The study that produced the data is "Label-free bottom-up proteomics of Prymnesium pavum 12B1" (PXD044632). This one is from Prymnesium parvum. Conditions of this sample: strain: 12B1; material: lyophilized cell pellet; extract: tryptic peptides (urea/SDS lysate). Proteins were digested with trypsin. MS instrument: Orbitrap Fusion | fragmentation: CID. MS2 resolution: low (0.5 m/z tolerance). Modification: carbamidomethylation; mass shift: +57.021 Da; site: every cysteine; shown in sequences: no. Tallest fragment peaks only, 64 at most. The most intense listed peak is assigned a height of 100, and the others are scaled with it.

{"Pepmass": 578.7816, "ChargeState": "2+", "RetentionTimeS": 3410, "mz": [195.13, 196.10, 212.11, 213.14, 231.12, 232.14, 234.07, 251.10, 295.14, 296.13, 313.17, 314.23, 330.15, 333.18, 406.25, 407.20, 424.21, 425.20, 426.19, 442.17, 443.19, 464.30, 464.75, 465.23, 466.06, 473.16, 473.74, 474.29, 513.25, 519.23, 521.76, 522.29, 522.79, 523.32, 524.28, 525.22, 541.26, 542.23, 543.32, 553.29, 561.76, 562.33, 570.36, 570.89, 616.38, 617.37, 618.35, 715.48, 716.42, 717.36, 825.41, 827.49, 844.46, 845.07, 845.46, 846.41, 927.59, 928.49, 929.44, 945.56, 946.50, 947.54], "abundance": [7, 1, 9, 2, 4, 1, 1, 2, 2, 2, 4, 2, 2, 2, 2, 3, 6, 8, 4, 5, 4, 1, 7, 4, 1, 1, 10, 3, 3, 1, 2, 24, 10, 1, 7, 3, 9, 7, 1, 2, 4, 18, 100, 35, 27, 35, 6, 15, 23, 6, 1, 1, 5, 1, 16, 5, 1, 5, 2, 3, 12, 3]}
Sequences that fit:
  NPTEVPWGEK [0.99]
Modifications: none
Chemical formula: C52H77N13O17
Calculated monoisotopic mass: 1155.5560 Da
Intensity explained: 24%
Backbone bonds with an ion: 7 of 9
Neutral mass: 1155.549 Da
Fragment annotation:
mz,ion
195.13,b2-NH3
212.11,b2
295.14,b3-H2O
313.17,b3
333.18,y3
424.21,b4-H2O
425.20,b4-NH3
442.17,b4
519.23,y4
521.76,y9^2
524.28,b5-NH3
525.22,b5-NH3 M+1
541.26,b5
616.38,y5
715.48,y6
844.46,y7
928.49,y8-NH3
929.44,y8-NH3 M+1
945.56,y8